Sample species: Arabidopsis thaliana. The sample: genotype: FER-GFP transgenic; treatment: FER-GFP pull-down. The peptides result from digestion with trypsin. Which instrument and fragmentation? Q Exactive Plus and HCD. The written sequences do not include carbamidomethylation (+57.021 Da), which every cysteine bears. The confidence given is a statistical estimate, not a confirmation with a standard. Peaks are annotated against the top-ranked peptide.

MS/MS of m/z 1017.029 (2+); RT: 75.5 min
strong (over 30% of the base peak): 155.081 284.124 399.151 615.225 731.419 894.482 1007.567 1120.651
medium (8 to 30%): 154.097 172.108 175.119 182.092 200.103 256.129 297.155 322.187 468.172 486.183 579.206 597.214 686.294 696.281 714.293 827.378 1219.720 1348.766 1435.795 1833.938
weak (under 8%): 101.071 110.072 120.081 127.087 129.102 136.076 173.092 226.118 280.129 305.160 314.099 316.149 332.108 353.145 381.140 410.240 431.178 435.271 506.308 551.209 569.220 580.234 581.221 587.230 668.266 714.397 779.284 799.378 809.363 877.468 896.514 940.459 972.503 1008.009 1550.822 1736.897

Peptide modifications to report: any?
Modifications to report: none.

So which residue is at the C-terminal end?
R = arginine.

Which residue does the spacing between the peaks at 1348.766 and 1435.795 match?
Here the gap is 87.029, a match for serine (S) with its residue mass of 87.032.

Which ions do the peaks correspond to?
y1 = 175.119, y2 = 322.187, y3 = 435.271, y4 = 506.308, y6 = 731.419, y7 = 894.482, y8 = 1007.567, y9 = 1120.651, y10 = 1219.720, y11 = 1348.766, y12 = 1435.795, y13 = 1550.822, y15 = 1736.897, y16 = 1833.938, b2 = 200.103, b3 = 297.155, y2-NH3 = 305.160, y6-NH3 = 714.397, b2-H2O = 182.092, b3-NH3 = 280.129, b6-H2O = 580.234, b6-NH3 = 581.221, a1 = 101.071, a2 = 172.108, precursor-H2O^2 = 1008.009, internal PG-CO = 127.087, internal PG = 155.081, internal PQ = 226.118, internal PGE = 284.124, internal EDS-H2O = 314.099, internal SEV = 316.149, internal EDS = 332.108, internal PGED = 399.151, internal PQAI = 410.240, internal DSEV = 431.178, internal PGEDS = 486.183, internal PGEDSE = 615.225, imm. F = 120.081, imm. Y = 136.076

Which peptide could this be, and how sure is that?
  QAPGEDSEVILYPQAIFR: 0.90

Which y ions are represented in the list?
y1, y2, y3, y4, y6, y7, y8, y9, y10, y11, y12, y13, y15 and y16.

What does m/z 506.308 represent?
That peak, m/z 506.308, is y4: the last 4 residues (AIFR), charge 1+.